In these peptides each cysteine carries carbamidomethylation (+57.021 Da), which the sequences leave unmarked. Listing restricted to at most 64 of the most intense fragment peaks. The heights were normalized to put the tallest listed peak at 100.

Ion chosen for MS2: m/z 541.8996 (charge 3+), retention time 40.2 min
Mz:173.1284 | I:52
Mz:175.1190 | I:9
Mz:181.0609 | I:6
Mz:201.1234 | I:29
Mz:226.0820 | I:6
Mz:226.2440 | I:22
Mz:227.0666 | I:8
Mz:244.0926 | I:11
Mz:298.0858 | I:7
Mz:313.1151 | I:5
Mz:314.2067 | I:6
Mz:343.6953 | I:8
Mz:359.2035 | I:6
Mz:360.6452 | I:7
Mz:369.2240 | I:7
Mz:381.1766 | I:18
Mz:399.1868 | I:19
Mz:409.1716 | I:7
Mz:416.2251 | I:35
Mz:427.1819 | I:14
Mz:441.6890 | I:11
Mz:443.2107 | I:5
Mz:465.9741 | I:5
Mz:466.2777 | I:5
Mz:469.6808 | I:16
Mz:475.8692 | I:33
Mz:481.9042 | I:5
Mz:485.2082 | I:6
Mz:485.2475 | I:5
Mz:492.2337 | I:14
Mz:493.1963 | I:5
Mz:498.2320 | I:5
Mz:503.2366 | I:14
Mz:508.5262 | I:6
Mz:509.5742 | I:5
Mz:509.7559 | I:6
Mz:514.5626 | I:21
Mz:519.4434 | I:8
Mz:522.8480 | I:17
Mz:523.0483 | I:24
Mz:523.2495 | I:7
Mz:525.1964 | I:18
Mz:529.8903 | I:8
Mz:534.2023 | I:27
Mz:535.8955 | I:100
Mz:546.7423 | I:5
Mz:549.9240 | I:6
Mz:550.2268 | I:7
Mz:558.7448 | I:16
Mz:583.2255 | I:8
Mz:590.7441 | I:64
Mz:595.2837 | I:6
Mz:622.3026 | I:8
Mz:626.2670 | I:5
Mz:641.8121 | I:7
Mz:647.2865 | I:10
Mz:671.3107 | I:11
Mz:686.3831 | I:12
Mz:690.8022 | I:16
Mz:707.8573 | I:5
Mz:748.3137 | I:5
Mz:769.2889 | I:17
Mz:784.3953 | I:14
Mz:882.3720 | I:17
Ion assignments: 535.8955 [precursor-H2O+++]; 590.7441 [y10++]; 173.1284 [internal-SI-CO]; 416.2251 [y4]; 201.1234 [internal-SI]; 534.2023 [y9++]; 525.1964 [y9-H2O++]; 690.8022 [y12++]; 469.6808 [y8++]; 558.7448 [y10-CH4SO++]; 427.1819 [b4-NH3]; 244.0926 [b2]; 647.2865 [y11++]; 175.1190 [y1]; 227.0666 [b2-NH3]; 583.2255 [y5]; 622.3026 [y6-H3PO4]; 641.8121 [y12-H3PO4++]; 360.6452 [y6++]; 314.2067 [internal-SIL]; 226.0820 [b2-H2O]; 313.1151 [b3-H2O]; 748.3137 [y13++]; 485.2475 [y5-H3PO4]
Best candidate: QDSILEM[Oxidation]AHS[Phospho]PGSR
Reliability: confident, 99%
Molecular formula: C62H103N20O27PS
Mass error: +0.6 ppm
Intensity explained: 54%
Bonds covered: 10 of 13
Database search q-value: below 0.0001

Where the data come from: Organism of origin: Arabidopsis thaliana. Sample details: strain: Col-0; genotype: wild type; material: root; treatment: abscisic acid (ABA); dose: 50 µM; time: 0 min; extract: phosphopeptide enrichment (HAMMOC). Peptides were produced with trypsin as the protease. How were the spectra acquired? On Q Exactive, using HCD.